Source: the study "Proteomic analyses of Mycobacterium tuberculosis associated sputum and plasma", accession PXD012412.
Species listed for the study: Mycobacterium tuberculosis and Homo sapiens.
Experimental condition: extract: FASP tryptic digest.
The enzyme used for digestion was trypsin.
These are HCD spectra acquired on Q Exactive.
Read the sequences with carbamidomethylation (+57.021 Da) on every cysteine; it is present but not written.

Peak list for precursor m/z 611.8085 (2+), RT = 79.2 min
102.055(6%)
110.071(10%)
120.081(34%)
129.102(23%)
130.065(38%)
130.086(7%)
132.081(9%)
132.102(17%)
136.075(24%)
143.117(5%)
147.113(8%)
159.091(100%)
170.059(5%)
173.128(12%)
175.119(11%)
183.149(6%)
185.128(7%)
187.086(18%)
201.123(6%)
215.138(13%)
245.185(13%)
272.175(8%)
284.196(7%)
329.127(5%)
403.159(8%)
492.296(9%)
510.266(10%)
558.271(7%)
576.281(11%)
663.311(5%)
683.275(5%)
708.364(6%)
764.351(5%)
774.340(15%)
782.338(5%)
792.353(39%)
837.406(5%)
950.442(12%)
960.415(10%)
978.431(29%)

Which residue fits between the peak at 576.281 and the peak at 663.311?
The gap comes to 87.030. The residue that fits is serine (S), residue mass 87.032.

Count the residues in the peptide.
10 residues in total.

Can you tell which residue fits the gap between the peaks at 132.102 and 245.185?
Observed difference: 113.083. Matching residue: leucine or isoleucine (L/I). Residue mass: 113.084.

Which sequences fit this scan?
KTCSVSEWII, high

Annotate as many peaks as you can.
102.06 = Imm-E, 132.10 = y1, 159.09 = Imm-W, 245.19 = y2, 403.16 = internal SEW, 558.27 = b5-H2O, 576.28 = b5, 663.31 = b6, 774.34 = b7-H2O, 792.35 = b7, 950.44 = a8, 960.42 = b8-H2O, 978.43 = b8

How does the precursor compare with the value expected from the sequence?
The calculated m/z equals 611.8105; accordingly, the error equals -3.2 ppm.

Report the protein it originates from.
Beta-microseminoprotein (MSMB, P08118, Homo sapiens), residues 105 to 114.